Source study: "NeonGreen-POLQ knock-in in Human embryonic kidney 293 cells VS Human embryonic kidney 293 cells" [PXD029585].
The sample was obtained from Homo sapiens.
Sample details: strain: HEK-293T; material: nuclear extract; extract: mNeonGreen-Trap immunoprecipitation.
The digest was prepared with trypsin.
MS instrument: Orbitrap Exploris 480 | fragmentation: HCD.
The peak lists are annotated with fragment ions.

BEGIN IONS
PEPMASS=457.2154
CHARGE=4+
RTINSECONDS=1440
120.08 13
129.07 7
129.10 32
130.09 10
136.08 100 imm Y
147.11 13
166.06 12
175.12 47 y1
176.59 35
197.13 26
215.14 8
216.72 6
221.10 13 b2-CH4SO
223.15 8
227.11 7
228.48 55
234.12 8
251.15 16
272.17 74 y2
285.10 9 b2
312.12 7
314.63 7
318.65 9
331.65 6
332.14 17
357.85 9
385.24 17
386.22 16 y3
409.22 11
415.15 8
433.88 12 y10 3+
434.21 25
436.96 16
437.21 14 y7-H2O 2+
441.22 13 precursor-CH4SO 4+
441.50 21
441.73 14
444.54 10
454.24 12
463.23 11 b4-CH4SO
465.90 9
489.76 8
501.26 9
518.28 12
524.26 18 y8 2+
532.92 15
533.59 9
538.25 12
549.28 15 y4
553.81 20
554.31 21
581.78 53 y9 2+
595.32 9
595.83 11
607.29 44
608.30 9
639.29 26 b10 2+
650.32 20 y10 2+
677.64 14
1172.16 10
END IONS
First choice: HM(ox)EIHDRVENYNPR
Match probability: 0.99
Modifications: oxidation on M2; Error: -0.0 ppm; Backbone bonds with an ion: 8 of 13; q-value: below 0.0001; Source protein: Zinc finger and BTB domain-containing protein 48 (ZBTB48, P10074); Order taken from the database: H1-M2, E3-I4, R7-N10